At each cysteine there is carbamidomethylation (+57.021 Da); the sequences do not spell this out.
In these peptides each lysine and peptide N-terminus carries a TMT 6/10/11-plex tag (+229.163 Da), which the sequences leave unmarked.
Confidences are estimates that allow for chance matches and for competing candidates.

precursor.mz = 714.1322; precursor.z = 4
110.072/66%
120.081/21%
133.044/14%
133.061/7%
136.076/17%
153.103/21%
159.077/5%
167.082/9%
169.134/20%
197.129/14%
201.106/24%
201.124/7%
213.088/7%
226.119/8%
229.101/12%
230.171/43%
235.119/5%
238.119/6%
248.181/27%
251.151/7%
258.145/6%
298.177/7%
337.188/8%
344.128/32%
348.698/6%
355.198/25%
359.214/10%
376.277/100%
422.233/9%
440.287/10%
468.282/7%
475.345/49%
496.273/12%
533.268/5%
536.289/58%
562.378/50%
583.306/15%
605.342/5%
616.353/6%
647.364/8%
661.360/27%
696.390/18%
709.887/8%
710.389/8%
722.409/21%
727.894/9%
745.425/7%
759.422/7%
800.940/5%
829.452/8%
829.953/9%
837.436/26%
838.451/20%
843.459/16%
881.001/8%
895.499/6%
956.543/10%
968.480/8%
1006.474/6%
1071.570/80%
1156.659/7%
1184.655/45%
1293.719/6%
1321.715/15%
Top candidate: EHSLFLDIHPVTGIPMN[Deamidated]CSVK
Conf.: very strong
Modifications: deamidation on N17
Calculated monoisotopic mass: 2852.4971 Da
Mass error: +0.9 ppm
Matched intensity: 85%
Backbone bonds with an ion: 19 of 20
Source protein: Scavenger receptor class B member 1 (Scarb1, Q61009)
Protein's organism: Mus musculus
Order taken from the database: T12-G13
Annotated peaks: 376.277 -> y1 | 475.345 -> y2 | 562.378 -> y3 | 722.409 -> y4 | 837.436 -> y5 | 968.480 -> y6 | 533.268 -> y7++ | 359.214 -> b1 | 496.273 -> b2 | 583.306 -> b3 | 696.390 -> b4 | 348.698 -> b4++ | 843.459 -> b5 | 422.233 -> b5++ | 956.543 -> b6 | 1071.570 -> b7 | 536.289 -> b7++ | 1184.655 -> b8 | 1321.715 -> b9 | 661.360 -> b9++ | 709.887 -> b10++ | 759.422 -> b11++ | 838.451 -> b13++ | 800.940 -> b12-H2O++ | 829.452 -> b13-H2O++ | 468.282 -> a2 | 1156.659 -> a8 | 1293.719 -> a9 | 159.077 -> internal TG | 169.134 -> internal PV-CO | 197.129 -> internal PV | 201.106 -> internal PM-CO | 201.124 -> internal SL | 229.101 -> internal PM | 235.119 -> internal HP | 251.151 -> internal IH | 258.145 -> internal VTG | 298.177 -> internal PVT | 344.128 -> internal PMN[Deamidated] | 355.198 -> internal PVTG | 110.072 -> imm. H | 120.081 -> imm. F | 133.044 -> imm. C(cam) | 230.171 -> cleaved tag | 710.389 -> b10++ 13C | 829.953 -> b13-H2O++ 13C

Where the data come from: Source organism: Mus musculus. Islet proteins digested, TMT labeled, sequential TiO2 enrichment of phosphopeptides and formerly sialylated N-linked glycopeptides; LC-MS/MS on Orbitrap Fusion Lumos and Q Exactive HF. Experimental condition: strain: C57BL/6J; material: pancreatic islets.